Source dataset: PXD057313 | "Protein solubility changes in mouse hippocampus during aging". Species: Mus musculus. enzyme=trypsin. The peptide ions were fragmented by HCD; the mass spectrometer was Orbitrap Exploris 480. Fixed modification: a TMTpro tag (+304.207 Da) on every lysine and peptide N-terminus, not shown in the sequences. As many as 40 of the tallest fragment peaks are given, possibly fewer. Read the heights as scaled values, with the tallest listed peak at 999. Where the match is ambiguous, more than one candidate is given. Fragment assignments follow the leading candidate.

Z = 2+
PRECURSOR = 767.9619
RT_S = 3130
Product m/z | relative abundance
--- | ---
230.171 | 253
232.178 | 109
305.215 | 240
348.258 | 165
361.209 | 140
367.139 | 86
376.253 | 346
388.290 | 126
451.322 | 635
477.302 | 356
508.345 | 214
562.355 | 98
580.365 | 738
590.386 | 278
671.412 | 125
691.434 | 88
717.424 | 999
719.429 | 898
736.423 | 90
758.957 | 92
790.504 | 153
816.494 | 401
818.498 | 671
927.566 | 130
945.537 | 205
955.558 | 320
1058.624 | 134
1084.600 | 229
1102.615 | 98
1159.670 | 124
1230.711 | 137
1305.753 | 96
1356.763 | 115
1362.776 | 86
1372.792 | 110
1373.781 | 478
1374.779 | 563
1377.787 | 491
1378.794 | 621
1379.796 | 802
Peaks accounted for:
mz,ion
451.322,y1
580.365,y2
717.424,y3
816.494,y4
945.537,y5
1058.624,y6
1159.670,y7
376.253,b1
477.302,b2
590.386,b3
719.429,b4
818.498,b5
955.558,b6
1084.600,b7
562.355,y2-H2O
348.258,a1
691.434,a4
790.504,a5
927.566,a6
758.957,precursor-H2O++
305.215,tag ion
Peptide: ATIEVHEK
ID confidence: very high, 99%
Modifications: only the fixed ones | Precursor error: +5.2 ppm | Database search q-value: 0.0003 | Protein: Neural cell adhesion molecule L1-like protein (Chl1, P70232) | Order not shown by the fragments: none